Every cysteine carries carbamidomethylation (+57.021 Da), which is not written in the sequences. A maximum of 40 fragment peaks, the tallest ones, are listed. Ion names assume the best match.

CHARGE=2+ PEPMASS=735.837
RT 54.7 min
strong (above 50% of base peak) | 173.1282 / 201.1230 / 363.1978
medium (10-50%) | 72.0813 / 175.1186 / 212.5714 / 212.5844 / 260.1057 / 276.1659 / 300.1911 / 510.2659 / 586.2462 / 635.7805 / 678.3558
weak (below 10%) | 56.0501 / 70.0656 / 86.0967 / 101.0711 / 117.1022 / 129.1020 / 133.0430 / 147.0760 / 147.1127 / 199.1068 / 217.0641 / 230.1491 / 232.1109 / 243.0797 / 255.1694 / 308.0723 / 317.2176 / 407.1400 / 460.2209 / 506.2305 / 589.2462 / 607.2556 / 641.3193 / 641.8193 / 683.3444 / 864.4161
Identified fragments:
y1+: 175.12
y2+: 276.17
y3+: 363.20
y4+: 510.27
y6+: 678.36
y8+: 864.42
y9++: 506.23
y10++: 586.25
y11++: 635.78
b2+: 201.12
b3+: 300.19
b4+: 460.22
b5+: 607.26
b5-H2O+: 589.25
a2+: 173.13
int(VC-CO): 232.11
int(VC): 260.11
int(CM(+15.99)): 308.07
int(VCM(+15.99)): 407.14
imm(P): 70.07
imm(V): 72.08
imm(C(cam)): 133.04
Peptide call: TVVCM(+15.99)EGPAFSTR 0.99
Modified residues: oxidation on M5; Theoretical neutral mass: 1469.6643 Da; Cleavages seen: 9 of 12; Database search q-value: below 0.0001; Organism: Cryptococcus neoformans; Observed mass: 1469.659 Da

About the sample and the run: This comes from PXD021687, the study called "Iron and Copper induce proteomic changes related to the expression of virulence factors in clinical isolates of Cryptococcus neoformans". In terms of species, the sample is from Cryptococcus neoformans VNI. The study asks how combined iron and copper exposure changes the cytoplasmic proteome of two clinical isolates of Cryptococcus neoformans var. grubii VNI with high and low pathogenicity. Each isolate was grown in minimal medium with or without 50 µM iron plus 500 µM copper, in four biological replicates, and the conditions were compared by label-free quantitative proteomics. Experimental condition: strain: clinical isolate 2807 (VNI); material: cytoplasmic protein extract of yeast cells; medium: minimal medium. The protease here was trypsin. The experiment used Q Exactive HF as its mass spectrometer.